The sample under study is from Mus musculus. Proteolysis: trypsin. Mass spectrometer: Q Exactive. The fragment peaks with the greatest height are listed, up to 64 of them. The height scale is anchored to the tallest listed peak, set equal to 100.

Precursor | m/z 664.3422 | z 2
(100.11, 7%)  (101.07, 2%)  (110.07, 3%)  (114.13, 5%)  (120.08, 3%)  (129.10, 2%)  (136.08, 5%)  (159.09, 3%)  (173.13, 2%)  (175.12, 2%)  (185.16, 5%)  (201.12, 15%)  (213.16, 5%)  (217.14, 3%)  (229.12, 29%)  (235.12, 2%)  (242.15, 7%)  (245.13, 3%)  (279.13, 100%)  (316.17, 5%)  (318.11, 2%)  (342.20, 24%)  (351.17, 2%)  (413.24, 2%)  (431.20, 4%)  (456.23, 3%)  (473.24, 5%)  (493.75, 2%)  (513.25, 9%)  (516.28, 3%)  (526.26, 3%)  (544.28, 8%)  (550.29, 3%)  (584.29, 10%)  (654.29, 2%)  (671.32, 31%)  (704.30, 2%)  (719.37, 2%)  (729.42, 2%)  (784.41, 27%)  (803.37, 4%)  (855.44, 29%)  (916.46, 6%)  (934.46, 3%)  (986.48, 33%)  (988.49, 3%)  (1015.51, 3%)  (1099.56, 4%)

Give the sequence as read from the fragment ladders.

Since the precursor at m/z 664.3422 has charge 2+, its neutral mass is 1326.670 Da.

y series | from C-terminus | start H2O + H+ (19.018):
y1 175.12: +156.10 = R
y 456.23: +281.11 = an open gap
y 513.25: +57.02 = G
y 584.29: +71.04 = A
y 671.32: +87.03 = S
y 784.41: +113.09 = L/I
y 855.44: +71.03 = A
y 986.48: +131.04 = M
y 1099.56: +113.08 = L/I
How far from the last y ion to MH+? 228.12 = maybe D + L/I, or E + V; order not shown

b ions in order from the N-terminus, measured from a proton (1.007):
b2 229.12: +228.11 = maybe D + L/I, or E + V, or M + P; order not shown
b3 342.20: +113.08 = L/I
b4 473.24: +131.04 = M
b5 544.28: +71.04 = A

Putting the steps together: [gap 228.11]LMALSAG[gap 281.11]R. This is not a full sequence. Any L could be I.

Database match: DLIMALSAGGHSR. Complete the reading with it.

Gap 228.11 -> DL (228.111)
Gap 281.11 -> GHS (281.112)
Total: 1326.671 Da calculated, 1326.670 Da from the precursor.

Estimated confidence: confident
Annotated peaks: 110.07: imm H, 175.12: y1, 201.12: a2, 217.14: internal-IM-CO, 229.12: b2, 245.13: internal-IM, 316.17: internal-IMA, 342.20: b3, 456.23: y4, 473.24: b4, 493.75: y10 2+, 513.25: y5, 516.28: a5, 544.28: b5, 550.29: y11 2+, 584.29: y6, 654.29: y7-NH3, 671.32: y7, 784.41: y8, 855.44: y9, 986.48: y10, 1099.56: y11